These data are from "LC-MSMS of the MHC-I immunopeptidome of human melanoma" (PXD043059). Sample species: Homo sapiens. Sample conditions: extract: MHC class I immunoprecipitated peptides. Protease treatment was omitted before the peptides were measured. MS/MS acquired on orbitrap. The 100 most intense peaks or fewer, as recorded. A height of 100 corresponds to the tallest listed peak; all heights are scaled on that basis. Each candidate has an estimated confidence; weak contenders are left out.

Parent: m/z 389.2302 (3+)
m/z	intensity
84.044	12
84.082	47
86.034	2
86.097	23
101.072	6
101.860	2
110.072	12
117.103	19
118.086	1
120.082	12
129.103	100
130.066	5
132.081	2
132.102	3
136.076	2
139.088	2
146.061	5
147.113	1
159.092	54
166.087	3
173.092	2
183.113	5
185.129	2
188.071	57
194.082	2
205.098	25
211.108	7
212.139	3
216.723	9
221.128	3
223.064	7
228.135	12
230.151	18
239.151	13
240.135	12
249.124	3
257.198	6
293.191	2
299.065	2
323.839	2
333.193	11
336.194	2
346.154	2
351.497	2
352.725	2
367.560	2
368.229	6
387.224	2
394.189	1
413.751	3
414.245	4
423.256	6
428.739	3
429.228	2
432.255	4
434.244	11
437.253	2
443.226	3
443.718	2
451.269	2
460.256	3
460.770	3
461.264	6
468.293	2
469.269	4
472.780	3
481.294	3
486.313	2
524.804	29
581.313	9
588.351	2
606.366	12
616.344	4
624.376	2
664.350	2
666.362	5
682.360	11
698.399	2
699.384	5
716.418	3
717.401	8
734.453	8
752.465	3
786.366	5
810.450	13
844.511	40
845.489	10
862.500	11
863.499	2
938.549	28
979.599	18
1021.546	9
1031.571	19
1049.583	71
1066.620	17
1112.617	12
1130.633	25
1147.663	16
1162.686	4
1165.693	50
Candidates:
1) VQKKTFTKW 99%
Mods: none
Precursor error: +2.8 ppm
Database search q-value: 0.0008
Peak identities: y(1) = 205.098, y(2) = 333.193, y(3) = 434.244, y(4) = 581.313, y(5) = 682.360, y(6) = 810.450, y(7) = 938.549, y(8) = 1066.620, b(2) = 228.135, b(5)++ = 293.191, b(8)++ = 481.294, y(5)-H2O = 664.350, y(7)-H2O++ = 460.770, y(7)-NH3++ = 461.264, y(8)-NH3 = 1049.583, y(8)-H2O++ = 524.804, b(2)-NH3 = 211.108, b(8)-NH3++ = 472.780, immonium Q-NH3 = 84.044, immonium K-NH3 = 84.082, immonium Q = 101.072, immonium F = 120.082, immonium W = 159.092